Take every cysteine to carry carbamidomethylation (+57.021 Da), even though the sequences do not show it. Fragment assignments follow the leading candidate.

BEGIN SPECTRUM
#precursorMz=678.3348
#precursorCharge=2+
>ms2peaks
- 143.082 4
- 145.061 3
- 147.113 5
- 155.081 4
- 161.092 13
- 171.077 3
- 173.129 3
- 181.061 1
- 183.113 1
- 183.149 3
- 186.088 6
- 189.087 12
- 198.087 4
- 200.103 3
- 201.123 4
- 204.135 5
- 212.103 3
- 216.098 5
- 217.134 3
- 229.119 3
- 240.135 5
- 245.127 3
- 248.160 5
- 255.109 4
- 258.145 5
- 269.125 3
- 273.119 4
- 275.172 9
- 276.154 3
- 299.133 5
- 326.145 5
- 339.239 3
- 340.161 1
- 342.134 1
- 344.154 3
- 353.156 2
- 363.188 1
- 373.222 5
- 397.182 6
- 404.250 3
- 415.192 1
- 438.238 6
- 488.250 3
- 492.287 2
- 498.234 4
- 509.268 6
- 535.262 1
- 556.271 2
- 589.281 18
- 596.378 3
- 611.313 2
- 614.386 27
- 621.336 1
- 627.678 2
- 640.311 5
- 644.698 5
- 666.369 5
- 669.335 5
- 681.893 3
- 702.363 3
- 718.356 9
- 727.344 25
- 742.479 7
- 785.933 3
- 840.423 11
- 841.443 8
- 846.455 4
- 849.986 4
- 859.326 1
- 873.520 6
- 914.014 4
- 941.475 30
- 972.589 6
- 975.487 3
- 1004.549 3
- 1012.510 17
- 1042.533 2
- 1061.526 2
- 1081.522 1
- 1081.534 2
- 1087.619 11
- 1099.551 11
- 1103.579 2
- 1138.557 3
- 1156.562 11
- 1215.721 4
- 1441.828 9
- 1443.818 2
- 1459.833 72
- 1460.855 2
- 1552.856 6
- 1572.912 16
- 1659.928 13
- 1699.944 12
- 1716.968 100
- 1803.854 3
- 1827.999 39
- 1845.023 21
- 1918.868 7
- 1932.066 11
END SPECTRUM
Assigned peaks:
| m/z | ion |
|---|---|
| 147.113 | y_1 |
| 204.135 | y_2 |
| 275.172 | y_3 |
| 438.238 | y_4 |
| 509.268 | y_5 |
| 640.311 | y_6 |
| 727.344 | y_7 |
| 840.423 | y_8 |
| 941.475 | y_9 |
| 1012.510 | y_10 |
| 1099.551 | y_11 |
| 1156.562 | y_12 |
| 200.103 | b_3 |
| 344.154 | b_5 |
| 415.192 | b_6 |
| 258.145 | y_3-NH3 |
| 1081.534 | y_11-H2O |
| 1138.557 | y_12-H2O |
| 326.145 | b_5-H2O |
| 397.182 | b_6-H2O |
| 498.234 | b_7-H2O |
| 611.313 | b_8-H2O |
| 669.335 | parent-H2O++ |
| 186.088 | int(GAG) |
| 198.087 | int(AGS-H2O) |
| 216.098 | int(AGS) |
| 273.119 | int(GAGS) |
Proposed peptide: AGAGSATLSMAYAGK (99%)
PTMs: none
Formula: C57H94N16O20S
Theoretical neutral mass: 1354.6551 Da
Mass error: -0.0 ppm
Share of listed intensity explained: 26%
Backbone bonds with an ion: 12 of 14
Neutral mass: 1354.655 Da
Order not fixed by the main ion series: A1-A3

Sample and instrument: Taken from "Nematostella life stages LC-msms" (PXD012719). Sample species: Nematostella vectensis. Digest: trypsin. Data acquired on Q Exactive. The peak lists were processed by MaxQuant, which moves fragments of known charge to their 1+ m/z.